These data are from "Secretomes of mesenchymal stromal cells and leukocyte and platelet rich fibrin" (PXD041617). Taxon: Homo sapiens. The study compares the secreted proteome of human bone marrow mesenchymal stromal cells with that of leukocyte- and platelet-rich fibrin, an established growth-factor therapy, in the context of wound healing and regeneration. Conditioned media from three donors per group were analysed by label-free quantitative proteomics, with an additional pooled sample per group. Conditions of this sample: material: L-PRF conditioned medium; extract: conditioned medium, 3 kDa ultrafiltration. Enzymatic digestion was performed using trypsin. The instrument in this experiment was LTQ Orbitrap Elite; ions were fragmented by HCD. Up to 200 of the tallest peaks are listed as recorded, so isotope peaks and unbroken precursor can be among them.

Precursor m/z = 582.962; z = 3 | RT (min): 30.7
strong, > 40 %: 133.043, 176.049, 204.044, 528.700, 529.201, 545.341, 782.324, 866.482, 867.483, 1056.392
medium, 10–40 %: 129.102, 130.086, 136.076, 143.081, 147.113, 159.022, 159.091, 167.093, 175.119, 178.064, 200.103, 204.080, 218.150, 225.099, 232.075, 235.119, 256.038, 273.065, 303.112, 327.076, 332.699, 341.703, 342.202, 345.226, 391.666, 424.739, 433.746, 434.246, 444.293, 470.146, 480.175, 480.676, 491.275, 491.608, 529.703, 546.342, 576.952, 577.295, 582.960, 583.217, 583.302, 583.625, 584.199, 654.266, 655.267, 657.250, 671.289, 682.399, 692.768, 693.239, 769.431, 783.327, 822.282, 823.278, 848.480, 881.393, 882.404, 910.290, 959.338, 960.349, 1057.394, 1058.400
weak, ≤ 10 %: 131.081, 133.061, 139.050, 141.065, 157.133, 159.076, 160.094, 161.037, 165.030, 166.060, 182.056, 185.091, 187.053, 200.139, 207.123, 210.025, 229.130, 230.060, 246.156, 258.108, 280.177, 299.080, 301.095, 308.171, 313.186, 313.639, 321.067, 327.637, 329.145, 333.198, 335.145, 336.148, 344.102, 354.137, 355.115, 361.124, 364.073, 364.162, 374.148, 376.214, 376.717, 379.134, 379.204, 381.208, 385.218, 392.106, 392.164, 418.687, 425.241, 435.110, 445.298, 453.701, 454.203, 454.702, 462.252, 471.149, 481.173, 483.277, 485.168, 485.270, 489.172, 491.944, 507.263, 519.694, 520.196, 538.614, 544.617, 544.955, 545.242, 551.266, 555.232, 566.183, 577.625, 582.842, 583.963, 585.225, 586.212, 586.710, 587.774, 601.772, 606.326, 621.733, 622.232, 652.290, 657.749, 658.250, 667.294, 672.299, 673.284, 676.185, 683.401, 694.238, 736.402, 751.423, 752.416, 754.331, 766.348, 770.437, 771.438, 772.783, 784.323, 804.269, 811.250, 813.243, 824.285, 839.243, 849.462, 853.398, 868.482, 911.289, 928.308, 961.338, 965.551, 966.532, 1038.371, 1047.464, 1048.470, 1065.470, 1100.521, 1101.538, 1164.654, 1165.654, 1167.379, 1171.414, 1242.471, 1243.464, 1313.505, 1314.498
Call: DC(cam)H(cam)LAQVPSHTVVAR
Certainty: 50%
Next best: (cam)-DC(cam)HLAQVPSHTVVAR (confidence 20%)
The site of the modification is ambiguous.
Fragment annotation, assuming the first:
  133.043 imm C(cam)
  175.119 y1
  229.130 y2-NH3
  246.156 y2
  313.186 internal-LAQ
  327.637 b5²⁺
  332.699 y6-H2O²⁺
  333.198 y6-H2O²⁺ isotope
  341.703 y6²⁺
  342.202 y6²⁺ isotope
  345.226 y3
  376.214 y7-H2O²⁺
  376.717 y7-H2O²⁺ isotope
  385.218 y7²⁺
  391.666 b6²⁺
  424.739 y8-H2O²⁺
  425.241 y8-H2O²⁺ isotope
  433.746 y8²⁺
  434.246 y8²⁺ isotope
  444.293 y4
  445.298 y4 isotope
  470.146 b3
  471.149 b3 isotope
  483.277 y9²⁺
  491.275 y13³⁺
  491.608 y13³⁺ isotope
  491.944 y13³⁺ 2nd isotope
  507.263 internal-H(cam)LAQ
  544.617 y14³⁺
  544.955 y14³⁺ isotope
  545.341 y5
  546.342 y5 isotope
  582.960 parent³⁺
  601.772 b10²⁺
  652.290 b11²⁺
  654.266 b5
  655.267 b5 isotope
  682.399 y6
  683.401 y6 isotope
  751.423 y7-H2O
  754.331 a6
  769.431 y7
  770.437 y7 isotope
  771.438 y7 2nd isotope
  782.324 b6
  783.327 b6 isotope
  848.480 y8-H2O
  849.462 y8-NH3
  853.398 a7
  866.482 y8
  867.483 y8 isotope
  868.482 y8 2nd isotope
  881.393 b7
  965.551 y9
  1047.464 b9-H2O
  1048.470 b9-H2O isotope
  1065.470 b9
  1164.654 y11
  1165.654 y11 isotope